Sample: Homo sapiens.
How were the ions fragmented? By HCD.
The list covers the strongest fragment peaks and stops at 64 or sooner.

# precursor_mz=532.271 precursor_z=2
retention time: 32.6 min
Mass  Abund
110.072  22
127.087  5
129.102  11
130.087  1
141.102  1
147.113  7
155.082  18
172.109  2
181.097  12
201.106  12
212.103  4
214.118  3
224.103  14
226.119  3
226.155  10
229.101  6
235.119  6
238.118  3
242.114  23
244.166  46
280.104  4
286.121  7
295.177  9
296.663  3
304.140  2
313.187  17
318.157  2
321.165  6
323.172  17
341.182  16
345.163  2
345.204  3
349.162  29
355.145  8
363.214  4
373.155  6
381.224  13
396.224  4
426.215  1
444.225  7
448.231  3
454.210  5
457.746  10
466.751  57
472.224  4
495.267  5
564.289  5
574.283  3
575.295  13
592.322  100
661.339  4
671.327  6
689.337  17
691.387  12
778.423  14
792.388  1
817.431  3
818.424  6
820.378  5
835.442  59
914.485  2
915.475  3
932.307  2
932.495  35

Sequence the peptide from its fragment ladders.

Precursor at m/z 532.271 and 2+, hence neutral mass 1062.527 Da.

y series | from C-terminus | start H2O + H+ (19.018):
y1 147.113: +128.095 = K
y2 244.166: +97.053 = P
y3 381.224: +137.058 = H
y4 495.267: +114.043 = N
y5 592.322: +97.055 = P
y6 691.387: +99.065 = V
y7 778.423: +87.036 = S
y8 835.442: +57.019 = G
y9 932.495: +97.053 = P
Subtracting the last y ion from MH+: 131.04 = M

b ladder from the N-terminus, baseline proton = 1.007:
b2 229.101: +228.094 = a gap that fits D + L/I, or E + V, or M + P, or N + N (order open)
b3 286.121: +57.020 = G
b4 373.155: +87.034 = S
b5 472.224: +99.069 = V
b 820.378: +348.154 = a stretch of undetermined residues
Delta mass, final b ion to full peptide (MH+ minus water): 225.15 = a gap that fits K + P (order open)

The match is the peptide MPGSVPNHPK. Its calculated mass is 1062.528 Da.

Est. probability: 99%
Fragment ions: 147.113 [y1+], 244.166 [y2+], 381.224 [y3+], 495.267 [y4+], 592.322 [y5+], 296.663 [y5++], 691.387 [y6+], 778.423 [y7+], 835.442 [y8+], 932.495 [y9+], 466.751 [y9++], 229.101 [b2+], 286.121 [b3+], 373.155 [b4+], 472.224 [b5+], 820.378 [b8+], 129.102 [y1-H2O+], 130.087 [y1-NH3+], 226.155 [y2-H2O+], 363.214 [y3-H2O+], 575.295 [y5-NH3+], 817.431 [y8-H2O+], 914.485 [y9-H2O+], 915.475 [y9-NH3+], 457.746 [y9-H2O++], 355.145 [b4-H2O+], 454.210 [b5-H2O+], 201.106 [a2+], 444.225 [a5+], 792.388 [a8+], 127.087 [internal PG-CO], 155.082 [internal PG], 212.103 [internal PN], 224.103 [internal PGS-H2O], 235.119 [internal HP], 242.114 [internal PGS], 341.182 [internal PGSV], 349.162 [internal PNH], 448.231 [internal VPNH], 110.072 [imm H]